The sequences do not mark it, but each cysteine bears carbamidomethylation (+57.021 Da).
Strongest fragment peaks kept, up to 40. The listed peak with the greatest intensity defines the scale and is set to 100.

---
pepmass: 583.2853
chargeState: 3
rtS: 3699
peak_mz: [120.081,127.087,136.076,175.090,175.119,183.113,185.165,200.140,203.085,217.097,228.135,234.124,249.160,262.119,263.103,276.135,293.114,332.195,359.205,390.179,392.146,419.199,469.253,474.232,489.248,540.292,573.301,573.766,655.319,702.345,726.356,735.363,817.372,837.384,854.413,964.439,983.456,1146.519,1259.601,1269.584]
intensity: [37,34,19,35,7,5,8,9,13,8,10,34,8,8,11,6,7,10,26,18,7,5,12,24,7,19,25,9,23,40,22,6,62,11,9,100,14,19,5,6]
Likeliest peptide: NFQVIYEQAN[Deamidated]AHGQK
Confidence in the match: firm
Modified residues: deamidation on N10
Formula: C77H114N22O25
Matched intensity: 39%
Assignments:
  120.081 F immonium
  136.076 Y immonium
  234.124 a_2
  262.119 b_2
  332.195 y_3
  390.179 b_3
  419.199 y_8-NH3 2+
  469.253 y_4
  489.248 b_4
  540.292 y_5
  573.766 y_10 2+
  655.319 y_6
  726.356 y_7
  735.363 y_13-NH3 2+
  837.384 y_8-NH3
  854.413 y_8
  983.456 y_9
  1146.519 y_10
  1259.601 y_11

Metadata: Sample: Mycobacterium tuberculosis H37Rv. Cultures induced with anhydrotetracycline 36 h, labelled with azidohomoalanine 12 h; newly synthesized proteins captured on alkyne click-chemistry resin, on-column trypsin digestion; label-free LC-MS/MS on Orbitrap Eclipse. Digestion was done with trypsin. Acquisition was done on Orbitrap Eclipse.